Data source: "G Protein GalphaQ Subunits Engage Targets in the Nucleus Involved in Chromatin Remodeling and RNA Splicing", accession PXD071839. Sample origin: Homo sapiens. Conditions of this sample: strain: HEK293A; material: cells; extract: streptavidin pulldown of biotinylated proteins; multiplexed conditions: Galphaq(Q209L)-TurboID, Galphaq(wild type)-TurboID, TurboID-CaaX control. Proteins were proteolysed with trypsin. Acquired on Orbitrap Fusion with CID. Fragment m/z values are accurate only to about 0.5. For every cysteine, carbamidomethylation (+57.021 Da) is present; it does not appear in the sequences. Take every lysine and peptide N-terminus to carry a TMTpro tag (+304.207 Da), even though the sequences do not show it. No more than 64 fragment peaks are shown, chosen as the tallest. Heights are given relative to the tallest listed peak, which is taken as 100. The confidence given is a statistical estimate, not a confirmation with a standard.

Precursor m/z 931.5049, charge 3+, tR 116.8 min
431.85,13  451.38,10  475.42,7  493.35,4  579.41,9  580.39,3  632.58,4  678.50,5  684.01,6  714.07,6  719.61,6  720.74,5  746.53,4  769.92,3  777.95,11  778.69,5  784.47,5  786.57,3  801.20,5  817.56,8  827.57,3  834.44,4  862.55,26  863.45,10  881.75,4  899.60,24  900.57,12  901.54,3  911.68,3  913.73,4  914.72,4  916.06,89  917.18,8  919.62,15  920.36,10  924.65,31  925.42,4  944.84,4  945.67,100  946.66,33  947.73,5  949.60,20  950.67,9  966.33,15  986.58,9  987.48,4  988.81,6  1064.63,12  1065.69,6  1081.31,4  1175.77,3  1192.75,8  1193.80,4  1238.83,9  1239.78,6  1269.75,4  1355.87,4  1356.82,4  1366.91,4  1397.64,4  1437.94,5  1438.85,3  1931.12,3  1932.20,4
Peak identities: y1 +K 451.38; y2 +Q 579.41; y5 +PGE 862.55; y5(2+) 431.85; y6 +S 949.60; y6(2+) 475.42; y7 +D 1064.63; y8 +Q 1192.75; y9 +Y 1355.87; y9(2+) 678.50; y10(2+) +A 714.07; y12(2+) +GA 777.95; y13(2+) +V 827.57; y15(2+) +PP 924.65; y16(2+) +Q 988.81; y18(2+) +NA 1081.31; b3 +TLL 632.58; b4 +N 746.53; b5 +A 817.56; b6 +Q 945.67; b9 +PPV 1238.83; b11 +GA 1366.91; b11(2+) 684.01; b12 +A 1437.94; b12(2+) 719.61; b13(2+) +Y 801.20; b16 +QDS 1931.12; b16(2+) 966.33; b15-H2O(2+) 913.73; y2 M+1 580.39; y5 M+1 863.45; b6 M+1 946.66; y6 M+1 950.67; y7 M+1 1065.69; y8 M+1 1193.80; b9 M+1 1239.78; b12 M+1 1438.85; b16 M+1 1932.20
Ranking: {"TLLNAQPPVGAAYQDSPGEQK": "99%"}
Matched intensity: 64% | Backbone bonds with an ion: 14 of 20 | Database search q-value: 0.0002 | Source protein: CDK5 regulatory subunit-associated protein 2 (CDK5RAP2, Q96SN8) | Species: Homo sapiens | Observed mass: 2791.493 Da | Residues whose order the peaks leave open: T1-L3, G10-A11, P17-E19